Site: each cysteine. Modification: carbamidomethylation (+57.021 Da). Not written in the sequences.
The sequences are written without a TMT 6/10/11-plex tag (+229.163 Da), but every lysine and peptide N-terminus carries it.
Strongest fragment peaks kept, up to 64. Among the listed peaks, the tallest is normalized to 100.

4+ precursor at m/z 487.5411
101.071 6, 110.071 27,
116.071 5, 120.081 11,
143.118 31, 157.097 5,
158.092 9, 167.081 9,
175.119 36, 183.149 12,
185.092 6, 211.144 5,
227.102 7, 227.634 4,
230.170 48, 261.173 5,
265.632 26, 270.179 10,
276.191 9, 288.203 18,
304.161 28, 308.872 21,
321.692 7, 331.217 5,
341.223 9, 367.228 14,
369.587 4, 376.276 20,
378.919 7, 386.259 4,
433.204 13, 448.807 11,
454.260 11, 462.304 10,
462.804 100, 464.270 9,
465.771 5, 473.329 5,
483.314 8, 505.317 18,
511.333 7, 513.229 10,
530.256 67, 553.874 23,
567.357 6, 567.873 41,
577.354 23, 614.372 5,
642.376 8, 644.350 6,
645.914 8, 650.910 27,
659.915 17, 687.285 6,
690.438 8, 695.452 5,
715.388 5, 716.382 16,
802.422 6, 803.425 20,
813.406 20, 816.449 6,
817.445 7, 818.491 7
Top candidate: HSLKPLPSVPEER (near certain, 99%)
Modifications: only the fixed ones
Elemental formula: C82[13C]8H149N21[15N]2O24
Calculated monoisotopic mass: 1946.1355 Da
Precursor error: -0.1 ppm
Share of listed intensity explained: 62%
Backbone bonds with an ion: 10 of 12
Protein match: non-specific serine/threonine protein kinase (PAK2, E1BS97)
Protein positions: 31-43
Specificity: one end was not made by the enzyme
Order not shown by the fragments: L3-K4, P7-S8
Assignments: y1 = 175.119, y2 = 304.161, y3 = 433.204, y4 = 530.256, y4(2+) = 265.632, y7 = 813.406, b1 = 367.228, b2 = 454.260, b2(2+) = 227.634, b4(2+) = 462.804, b4(3+) = 308.872, b5(2+) = 511.333, b5(3+) = 341.223, b6(2+) = 567.873, b6(3+) = 378.919, b8(2+) = 659.915, y1-17 = 158.092, y4-17 = 513.229, b8-18(2+) = 650.910, PS-28 internal = 157.097, PS-18 internal = 167.081, PL-28 internal = 183.149, PS internal = 185.092, PL internal = 211.144, PE internal = 227.102, imm. H = 110.071, cleaved tag = 230.170

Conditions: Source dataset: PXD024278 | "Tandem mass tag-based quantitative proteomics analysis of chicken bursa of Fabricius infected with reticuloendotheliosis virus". Sampled organism(s): Gallus gallus. Recorded for this sample: strain: specific-pathogen-free chicken; material: bursa of Fabricius; fraction: 5. Enzymatic digestion was performed using trypsin. MS2 spectra: HCD, acquired on Q Exactive Plus.